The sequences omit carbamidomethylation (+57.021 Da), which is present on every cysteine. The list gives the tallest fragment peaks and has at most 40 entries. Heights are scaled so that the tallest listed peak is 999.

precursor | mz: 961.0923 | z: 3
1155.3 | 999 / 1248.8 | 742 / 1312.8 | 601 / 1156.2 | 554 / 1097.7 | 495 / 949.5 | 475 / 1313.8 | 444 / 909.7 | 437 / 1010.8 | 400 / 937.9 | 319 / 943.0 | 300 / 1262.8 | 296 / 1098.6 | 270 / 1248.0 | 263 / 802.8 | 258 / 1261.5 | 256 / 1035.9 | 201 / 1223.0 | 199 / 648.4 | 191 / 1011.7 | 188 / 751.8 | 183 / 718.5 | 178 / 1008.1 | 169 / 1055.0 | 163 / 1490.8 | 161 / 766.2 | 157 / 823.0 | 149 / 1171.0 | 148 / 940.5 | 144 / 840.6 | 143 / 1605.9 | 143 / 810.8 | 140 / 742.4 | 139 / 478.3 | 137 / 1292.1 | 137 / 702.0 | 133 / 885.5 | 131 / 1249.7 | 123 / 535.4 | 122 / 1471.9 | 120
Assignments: y4 (478.3); y5 (535.4); y6 (648.4); y11 (1261.5); y13(2+) (766.2); y16(2+) (909.7); y18(2+) (1010.8); y20(2+) (1097.7); y21(2+) (1155.3); y22(2+) (1248.0); y23(2+) (1312.8); b8 (949.5); b14(2+) (810.8)
Likeliest peptide: EQEWDSSSDGTERLPEEEEIGPFSK (confident, 99%)
Mods: none; Monoisotopic mass: 2880.2574 Da; Mass error: -0.8 ppm; Share of listed intensity explained: 43%; Protein match: Transcriptional regulator ATRX (Atrx, Q61687); Protein's organism: Mus musculus; Order not fixed by the main ion series: E1-Q2, G10-E12, R13-L14, P15-E19, P22-K25

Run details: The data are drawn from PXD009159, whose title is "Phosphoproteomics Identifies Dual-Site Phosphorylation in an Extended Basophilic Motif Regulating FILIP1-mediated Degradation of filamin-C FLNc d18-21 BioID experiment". This one is from Mus musculus. Sample details: strain: C2; material: myotubes; treatment: electrical pulse stimulation 4 h; time: differentiation day 4; extract: streptavidin pull-down of biotinylated proteins; mixed conditions: BirA* control, BirA*-FLNc d18-21 with biotin, BirA*-FLNc d18-21 without biotin. Digestion protease: trypsin. Instrument of acquisition: LTQ Orbitrap Elite. The fragment scans are low resolution (about ±0.5 m/z).